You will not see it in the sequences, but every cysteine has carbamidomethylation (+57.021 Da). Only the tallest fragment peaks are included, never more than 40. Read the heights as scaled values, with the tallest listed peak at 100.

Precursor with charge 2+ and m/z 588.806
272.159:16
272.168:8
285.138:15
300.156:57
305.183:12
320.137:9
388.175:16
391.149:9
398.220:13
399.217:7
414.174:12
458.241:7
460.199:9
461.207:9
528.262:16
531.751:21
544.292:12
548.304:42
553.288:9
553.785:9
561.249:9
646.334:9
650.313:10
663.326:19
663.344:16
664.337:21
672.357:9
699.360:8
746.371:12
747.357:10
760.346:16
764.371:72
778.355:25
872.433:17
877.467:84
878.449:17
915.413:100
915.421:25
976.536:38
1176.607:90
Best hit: AQ[Deamidated]VITDKDTGK
Estimated confidence: near certain
Also possible: nothing close
Modifications: deamidation on Q2 | Elemental formula: C49H85N13O20 | Explained intensity: 55%
Fragment annotation: parent = 1176.607, y8 = 877.467, y7 = 764.371, b3 = 300.156, y5 = 548.304, y9 = 976.536, y6 = 663.326, b8 = 872.433, a3 = 272.159, y3 = 305.183, y7-H2O = 746.371, y10-H2O++ = 544.292, y7-NH3 = 747.357, y10++ iso1 = 553.785, y10++ = 553.288

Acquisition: The sample: extract: PBS wash with protease inhibitors. The protease here was trypsin. Which instrument? timsTOF Pro.